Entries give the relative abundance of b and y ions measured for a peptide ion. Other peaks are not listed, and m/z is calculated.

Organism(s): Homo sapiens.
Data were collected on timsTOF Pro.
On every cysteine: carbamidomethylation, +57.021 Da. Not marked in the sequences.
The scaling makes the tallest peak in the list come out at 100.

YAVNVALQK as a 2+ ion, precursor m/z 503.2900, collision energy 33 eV
235.108	69	b2
275.171	93	y2
334.176	76	b3
388.255	59	y3
448.219	53	b4
459.293	47	y4
547.287	40	b5
558.361	89	y5
672.404	94	y6
771.472	93	y7
842.509	100	y8

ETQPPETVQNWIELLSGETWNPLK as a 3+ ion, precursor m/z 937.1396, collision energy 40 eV
357.250	86	y3
359.156	22	b3
471.293	94	y4
572.803	60	y10++
657.372	50	y5
682.304	64	b6
693.867	52	y12++
750.409	56	y13++
758.420	50	y6
882.420	44	b8
887.462	45	y7
944.484	35	y8
1010.479	86	b9
1031.516	100	y9
1124.522	47	b10
1144.600	63	y10
1226.131	81	y21++
1257.684	33	y11
1290.161	74	y22++
1310.601	27	b11
1386.726	18	y12
1552.728	42	b13

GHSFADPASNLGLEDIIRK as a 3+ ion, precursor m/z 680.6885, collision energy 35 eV
472.282	63	y8++
529.382	34	y4
549.254	100	b11++
615.252	49	b6
644.409	44	y5
870.374	36	b9
886.536	70	y7
943.557	41	y8

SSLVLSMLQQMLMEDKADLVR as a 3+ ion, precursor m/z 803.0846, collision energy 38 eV
288.155	49	b3
387.224	36	b4
387.271	56	y3
500.308	100	b5
502.298	44	y4
538.774	75	y9++
587.340	39	b6
701.430	44	y6
718.380	24	b7
724.865	48	y12++
788.895	72	y13++
816.457	39	y7
845.437	51	y14++
910.957	30	y15++
945.500	24	y8
953.478	53	b17++
954.473	91	y16++
1011.015	33	y17++
1060.549	49	y18++
1076.541	46	y9
1448.724	6	y12

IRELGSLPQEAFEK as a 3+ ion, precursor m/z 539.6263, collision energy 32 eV
423.224	36	y3
424.711	100	y7++
494.261	56	y4
569.341	73	b5
623.304	89	y5
656.373	87	b6
751.362	42	y6
752.394	74	y13++
769.457	53	b7
848.415	71	y7

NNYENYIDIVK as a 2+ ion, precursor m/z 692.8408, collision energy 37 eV
246.181	68	y2
359.265	10	y3
392.156	98	b3
474.292	100	y4
587.376	66	y5
750.440	53	y6
798.305	66	b6
864.483	83	y7
993.525	21	y8
1156.589	51	y9
1270.631	27	y10

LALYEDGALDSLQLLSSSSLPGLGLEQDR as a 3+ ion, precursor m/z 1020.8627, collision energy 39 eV
418.204	71	y3
492.759	100	y9++
636.333	70	y12++
705.345	38	b6
717.353	78	y6
830.437	43	y7
833.404	59	b8
887.458	83	y8
946.488	54	b9
984.511	55	y9
1061.515	52	b10
1114.592	89	y21++
1184.627	68	y11
1389.690	21	b13
1615.858	11	b15

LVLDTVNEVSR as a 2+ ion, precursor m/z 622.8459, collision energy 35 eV
604.305	85	y5
703.373	52	y6
804.421	100	y7
919.448	57	y8
1032.532	42	y9
1131.600	39	y10

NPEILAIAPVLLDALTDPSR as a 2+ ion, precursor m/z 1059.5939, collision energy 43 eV
341.146	37	b3
359.204	22	y3
454.230	41	b4
474.231	27	y4
567.314	56	b5
575.278	18	y5
638.351	100	b6
688.362	18	y6
751.435	66	b7
759.400	21	y7
822.472	48	b8
874.427	17	y8
987.511	14	y9
1100.595	16	y10
1244.761	10	b12
1296.716	29	y12
1367.753	18	y13
1480.837	7	y14
1664.958	14	y16

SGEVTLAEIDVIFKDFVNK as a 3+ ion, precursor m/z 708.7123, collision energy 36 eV
261.156	81	y2
274.103	28	b3
360.224	54	y3
505.787	79	y8++
587.304	100	b6
750.414	69	y6
769.417	74	y13++
876.483	47	y15++
897.483	36	y7
1010.567	50	y8
1109.635	22	y9
1337.746	45	y11